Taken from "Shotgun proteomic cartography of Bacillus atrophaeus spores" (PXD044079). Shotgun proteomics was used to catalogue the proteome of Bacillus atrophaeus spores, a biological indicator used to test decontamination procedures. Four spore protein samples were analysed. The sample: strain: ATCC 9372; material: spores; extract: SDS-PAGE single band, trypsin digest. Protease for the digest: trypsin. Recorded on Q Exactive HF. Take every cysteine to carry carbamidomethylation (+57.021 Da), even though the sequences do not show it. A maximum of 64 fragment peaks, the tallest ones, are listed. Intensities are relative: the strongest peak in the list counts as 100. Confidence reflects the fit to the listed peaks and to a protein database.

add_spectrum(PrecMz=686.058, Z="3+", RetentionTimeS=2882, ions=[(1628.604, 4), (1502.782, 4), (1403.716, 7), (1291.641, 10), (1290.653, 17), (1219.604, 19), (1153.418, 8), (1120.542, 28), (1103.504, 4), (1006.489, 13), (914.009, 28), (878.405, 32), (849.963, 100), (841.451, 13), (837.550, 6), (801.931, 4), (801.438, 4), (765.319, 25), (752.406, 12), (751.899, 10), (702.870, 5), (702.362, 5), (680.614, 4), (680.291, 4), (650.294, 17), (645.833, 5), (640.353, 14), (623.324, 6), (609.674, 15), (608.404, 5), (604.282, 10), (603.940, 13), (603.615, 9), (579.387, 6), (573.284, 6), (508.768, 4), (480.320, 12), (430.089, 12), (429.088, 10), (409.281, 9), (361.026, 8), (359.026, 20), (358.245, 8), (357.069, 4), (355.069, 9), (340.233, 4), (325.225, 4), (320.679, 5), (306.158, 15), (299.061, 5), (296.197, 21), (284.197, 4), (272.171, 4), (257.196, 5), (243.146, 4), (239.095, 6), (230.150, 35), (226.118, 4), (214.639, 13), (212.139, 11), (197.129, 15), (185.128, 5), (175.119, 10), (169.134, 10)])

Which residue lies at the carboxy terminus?
It is arginine (R).

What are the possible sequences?
TKKPVVLAVNKLDNTEMR
Probability: 0.99

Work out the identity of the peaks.
mz,ion
169.13,int. PV-CO
175.12,y1
185.13,int. LA
197.13,int. PV
212.14,b2-H2O
230.15,b2
243.15,int. NK
257.20,int. KK
284.20,int. VLA
296.20,int. PVV
306.16,y2
325.23,int. KPV
340.23,b3-H2O
358.25,b3
409.28,int. PVVL
480.32,int. PVVLA
579.39,int. PVVLAV
609.67,y16(3+)
645.83,y11(2+)
650.29,y5
702.36,y12(2+)
702.87,y12(2+)+i
751.90,y13(2+)
752.41,y13(2+)+i
765.32,y6
801.44,y14(2+)
837.55,b8
841.45,y15-NH3(2+)
849.96,y15(2+)
878.41,y7
914.01,y16(2+)
1006.49,y8
1103.50,y9-NH3
1120.54,y9
1219.60,y10
1290.65,y11
1403.72,y12
1502.78,y13